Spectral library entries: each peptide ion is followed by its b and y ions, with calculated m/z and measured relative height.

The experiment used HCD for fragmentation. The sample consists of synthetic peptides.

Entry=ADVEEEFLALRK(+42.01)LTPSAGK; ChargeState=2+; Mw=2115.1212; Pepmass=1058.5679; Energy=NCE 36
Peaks
147.113 <19> "y1"
187.071 <7> "b2"
204.134 <48> "y2"
275.171 <48> "y3"
286.140 <26> "b3"
362.203 <24> "y4"
415.182 <15> "b4"
459.256 <100> "y5"
544.225 <14> "b5"
560.304 <23> "y6"
673.268 <9> "b6"
820.336 <9> "b7"
999.595 <18> "y9"
1112.679 <26> "y10"
1183.716 <47> "y11"
1273.642 <14> "b11"
1296.800 <28> "y12"
1443.868 <43> "y13"
1556.832 <6> "b13"
1572.911 <8> "y14"
1657.880 <16> "b14"
1701.953 <7> "y15"

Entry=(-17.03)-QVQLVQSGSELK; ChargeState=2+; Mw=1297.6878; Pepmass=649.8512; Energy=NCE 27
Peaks
147.113 <7> "y1"
211.108 <6> "b2"
260.197 <6> "y2"
339.166 <100> "b3"
389.239 <1> "y3"
452.250 <63> "b4"
476.271 <2> "y4"
480.772 <1> "y9^2+"
533.293 <11> "y5"
544.801 <4> "y10^2+"
551.319 <19> "b5"
620.325 <32> "y6"
679.377 <1> "b6"
748.384 <64> "y7"
766.409 <2> "b7"
847.452 <42> "y8"
960.536 <15> "y9"

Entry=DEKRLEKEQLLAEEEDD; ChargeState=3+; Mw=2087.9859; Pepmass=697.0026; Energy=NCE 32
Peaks
134.045 <87> "y1"
245.077 <16> "b2"
249.072 <100> "y2"
378.114 <4> "y3"
386.203 <2> "b6^2+"
450.251 <4> "b7^2+"
507.157 <3> "y4"
514.772 <4> "b8^2+"
529.273 <6> "b4"
578.801 <17> "b9^2+"
635.344 <40> "b10^2+"
642.357 <4> "b5"
691.886 <41> "b11^2+"
727.404 <36> "b12^2+"
771.400 <13> "b6"
791.925 <32> "b13^2+"
856.447 <27> "b14^2+"
899.495 <6> "b7"
920.968 <13> "b15^2+"
978.481 <7> "b16^2+"
1028.537 <4> "b8"
1156.596 <4> "b9"
1269.680 <2> "b10"